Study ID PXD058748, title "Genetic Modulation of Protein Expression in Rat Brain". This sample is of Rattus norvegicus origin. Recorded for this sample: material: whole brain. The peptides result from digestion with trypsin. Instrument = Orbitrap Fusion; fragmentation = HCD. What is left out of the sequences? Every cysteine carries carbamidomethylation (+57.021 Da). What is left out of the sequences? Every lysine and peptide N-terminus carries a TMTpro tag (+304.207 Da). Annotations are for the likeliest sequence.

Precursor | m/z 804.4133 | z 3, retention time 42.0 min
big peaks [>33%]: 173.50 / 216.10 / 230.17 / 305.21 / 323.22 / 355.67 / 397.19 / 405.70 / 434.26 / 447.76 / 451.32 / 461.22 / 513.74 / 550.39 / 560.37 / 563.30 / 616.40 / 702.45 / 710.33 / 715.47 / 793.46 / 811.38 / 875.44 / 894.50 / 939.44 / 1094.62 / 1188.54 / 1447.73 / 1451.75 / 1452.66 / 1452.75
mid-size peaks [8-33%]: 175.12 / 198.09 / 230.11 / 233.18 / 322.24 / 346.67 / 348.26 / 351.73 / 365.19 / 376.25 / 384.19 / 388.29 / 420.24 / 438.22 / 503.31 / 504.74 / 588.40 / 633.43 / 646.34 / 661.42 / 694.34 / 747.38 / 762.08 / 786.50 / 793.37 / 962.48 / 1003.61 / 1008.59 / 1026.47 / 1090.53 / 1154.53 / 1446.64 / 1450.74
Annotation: 451.32 y1 +K, 550.39 y2 +V, 434.26 b1 +E, 563.30 b2 +E, 710.33 b3 +M(+15.99), 811.38 b4 +T, 939.44 b5 +Q, 1026.47 b6 +S, 1154.53 b7 +Q, 633.43 y3-CH4SO, 793.46 y4-CH4SO, 894.50 y5-CH4SO, 1094.62 y7-CH4SO, 646.34 b3-CH4SO, 747.38 b4-CH4SO, 793.37 b4-H2O, 875.44 b5-CH4SO, 962.48 b6-CH4SO, 1090.53 b7-CH4SO, 305.21 cleaved tag
Ranking:
1. EEM(+15.99)TQSQVSITCM(+15.99)VK 90%
Modified residues: oxidation on M3 and oxidation on M13; Formula: C87[13C]14H173N21[15N]4O35S3; Calculated monoisotopic mass: 2410.2039 Da; Error: +5.9 ppm; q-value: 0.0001; Order not fixed by the main ion series: V8-M13